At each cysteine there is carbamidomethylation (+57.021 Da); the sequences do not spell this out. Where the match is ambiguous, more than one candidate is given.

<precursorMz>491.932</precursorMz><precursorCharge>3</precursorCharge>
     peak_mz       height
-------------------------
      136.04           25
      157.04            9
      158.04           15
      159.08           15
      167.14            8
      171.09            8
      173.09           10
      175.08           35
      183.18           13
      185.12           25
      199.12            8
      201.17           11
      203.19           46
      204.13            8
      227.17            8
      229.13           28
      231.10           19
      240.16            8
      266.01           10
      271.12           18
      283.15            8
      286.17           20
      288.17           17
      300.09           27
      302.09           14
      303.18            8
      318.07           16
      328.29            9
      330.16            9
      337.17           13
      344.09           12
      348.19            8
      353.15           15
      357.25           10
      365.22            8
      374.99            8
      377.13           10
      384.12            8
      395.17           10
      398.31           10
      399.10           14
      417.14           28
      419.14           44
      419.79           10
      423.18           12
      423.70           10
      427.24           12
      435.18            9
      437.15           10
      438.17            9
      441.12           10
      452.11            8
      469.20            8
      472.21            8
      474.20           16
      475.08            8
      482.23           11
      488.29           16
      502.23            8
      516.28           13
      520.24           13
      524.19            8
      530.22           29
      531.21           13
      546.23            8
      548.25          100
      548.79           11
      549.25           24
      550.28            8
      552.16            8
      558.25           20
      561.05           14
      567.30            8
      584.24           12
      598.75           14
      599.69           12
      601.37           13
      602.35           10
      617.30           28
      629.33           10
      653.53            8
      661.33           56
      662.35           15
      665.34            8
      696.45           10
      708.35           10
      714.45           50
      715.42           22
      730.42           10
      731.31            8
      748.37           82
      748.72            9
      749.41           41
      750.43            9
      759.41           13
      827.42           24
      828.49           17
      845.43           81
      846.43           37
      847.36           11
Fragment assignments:
175.08	y1 +R
288.17	y2 +I
419.14	y3 +M
548.25	y4 +E
661.33	y5 +I
748.37	y6 +S
374.99	y6++
845.43	y7 +P
423.18	y7++
231.10	b2 +MV
344.09	b3 +I
530.22	b5 +DA
629.33	b6 +V
157.04	y1-H2O
158.04	y1-NH3
271.12	y2-NH3
203.19	a2
662.35	y5 iso1
846.43	y7 iso1
Candidate: MVIDAVPSIEMIR (confidence 0.99)
Modified residues: none; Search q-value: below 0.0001; Organism: Trichodesmium erythraeum; Observed mass: 1472.774 Da; Order not shown by the fragments: M1-V2, D4-A5

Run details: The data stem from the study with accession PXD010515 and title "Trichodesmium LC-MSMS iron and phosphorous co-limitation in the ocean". Organism(s): Trichodesmium erythraeum IMS101. Sample details: strain: IMS101. Proteolysis: trypsin. Source instrument: Orbitrap Fusion. The fragment scans are low resolution (about ±0.5 m/z).